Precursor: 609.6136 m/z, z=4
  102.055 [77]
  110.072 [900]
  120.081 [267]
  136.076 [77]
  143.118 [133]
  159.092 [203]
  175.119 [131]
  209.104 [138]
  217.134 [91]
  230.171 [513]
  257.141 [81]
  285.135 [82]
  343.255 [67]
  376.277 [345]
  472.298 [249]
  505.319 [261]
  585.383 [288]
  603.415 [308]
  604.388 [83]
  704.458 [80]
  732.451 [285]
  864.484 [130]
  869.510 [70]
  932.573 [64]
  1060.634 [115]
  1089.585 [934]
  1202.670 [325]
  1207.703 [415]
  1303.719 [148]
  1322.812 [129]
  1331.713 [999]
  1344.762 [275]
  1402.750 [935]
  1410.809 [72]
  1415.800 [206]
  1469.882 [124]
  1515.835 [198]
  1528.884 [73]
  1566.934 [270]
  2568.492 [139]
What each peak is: 376.28 (y1 +K[TMT6plex]), 505.32 (y2 +E), 604.39 (y3 +V), 1322.81 (y7), 1469.88 (y8 +F), 1566.93 (y9 +P), 343.26 (b1 +[TMT6plex]-L), 472.30 (b2 +E), 585.38 (b3 +I), 732.45 (b4 +F), 869.51 (b5 +H), 704.46 (a4), 864.48 (int(PFFK[TMT6plex]D)), 102.06 (imm(E)), 110.07 (imm(H)), 120.08 (imm(F)), 230.17 (whole tag)
Peptide call: [TMT6plex]-LEIFHPFFK[TMT6plex]DVVEK[TMT6plex]
Est. probability: 0.99
Modifications: a TMT 6/10/11-plex tag on the N-terminus, a TMT 6/10/11-plex tag on K9 and a TMT 6/10/11-plex tag on K14
Formula: C110[13C]12H186N21[15N]3O27
Error: +0.8 ppm
Matched intensity: 40%
Backbone bonds with an ion: 10 of 13
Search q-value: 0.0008
From protein: Rho GTPase-activating protein 35 (ARHGAP35, Q9NRY4)
Organism: Homo sapiens

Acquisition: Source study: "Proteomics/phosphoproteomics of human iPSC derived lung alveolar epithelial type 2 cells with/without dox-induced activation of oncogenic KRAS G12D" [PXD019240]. Species of origin: Homo sapiens. Sample conditions: strain: iPSC line with NKX2-1 GFP and SFTPC tdTomato reporters; material: iPSC-derived alveolar epithelial type 2 cells; genotype: doxycycline-inducible KRAS G12D in AAVS1; extract: whole proteome; tmt mix: doxycycline vs vehicle. Digestion of the proteins employed trypsin. The spectra were recorded on Q Exactive HF-X. Fragments with a clear isotope pattern were recalculated as singly charged ions.